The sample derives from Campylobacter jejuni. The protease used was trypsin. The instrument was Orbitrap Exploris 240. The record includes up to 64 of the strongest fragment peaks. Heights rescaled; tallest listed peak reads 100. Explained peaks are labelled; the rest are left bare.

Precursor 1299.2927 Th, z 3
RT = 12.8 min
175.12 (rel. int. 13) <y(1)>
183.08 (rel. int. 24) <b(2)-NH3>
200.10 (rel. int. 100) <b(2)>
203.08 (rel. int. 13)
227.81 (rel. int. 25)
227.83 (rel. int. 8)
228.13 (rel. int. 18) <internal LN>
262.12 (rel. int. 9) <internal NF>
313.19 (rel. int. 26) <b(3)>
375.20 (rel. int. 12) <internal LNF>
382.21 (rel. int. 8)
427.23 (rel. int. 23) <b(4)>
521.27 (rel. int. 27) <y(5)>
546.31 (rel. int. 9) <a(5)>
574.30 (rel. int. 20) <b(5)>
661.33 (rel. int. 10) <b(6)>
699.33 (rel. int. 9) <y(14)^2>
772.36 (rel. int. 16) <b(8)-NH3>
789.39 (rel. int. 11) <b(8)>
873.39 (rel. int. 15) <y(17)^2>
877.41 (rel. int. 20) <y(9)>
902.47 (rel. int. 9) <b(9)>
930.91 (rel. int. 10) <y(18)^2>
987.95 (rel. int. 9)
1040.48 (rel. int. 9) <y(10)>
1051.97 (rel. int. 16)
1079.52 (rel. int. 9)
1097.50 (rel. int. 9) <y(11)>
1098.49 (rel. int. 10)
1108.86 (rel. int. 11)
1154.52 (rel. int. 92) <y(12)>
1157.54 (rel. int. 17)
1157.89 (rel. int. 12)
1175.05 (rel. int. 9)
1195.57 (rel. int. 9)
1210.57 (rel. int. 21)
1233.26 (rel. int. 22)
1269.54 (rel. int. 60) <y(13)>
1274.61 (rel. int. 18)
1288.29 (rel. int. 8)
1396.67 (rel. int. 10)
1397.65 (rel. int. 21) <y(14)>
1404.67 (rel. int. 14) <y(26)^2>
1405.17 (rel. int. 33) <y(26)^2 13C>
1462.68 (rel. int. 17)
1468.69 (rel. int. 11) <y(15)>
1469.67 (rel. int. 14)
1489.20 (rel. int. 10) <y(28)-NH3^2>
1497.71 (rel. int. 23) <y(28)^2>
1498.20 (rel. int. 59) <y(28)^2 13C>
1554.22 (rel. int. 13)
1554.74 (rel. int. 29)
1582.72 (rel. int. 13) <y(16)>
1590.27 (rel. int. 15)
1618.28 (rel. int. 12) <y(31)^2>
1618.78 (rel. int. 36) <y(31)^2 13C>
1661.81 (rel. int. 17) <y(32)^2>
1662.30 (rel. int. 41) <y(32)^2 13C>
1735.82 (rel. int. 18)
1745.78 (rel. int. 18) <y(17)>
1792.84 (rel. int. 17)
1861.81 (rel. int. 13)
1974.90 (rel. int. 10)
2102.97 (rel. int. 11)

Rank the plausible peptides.
AQLNFSGAIADNFKAFVQLDYNAKDGGYGANNGSTTR, 99%

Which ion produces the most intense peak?
mz=200.10; ion=b(2); description=the first 2 residues (AQ), charge 1+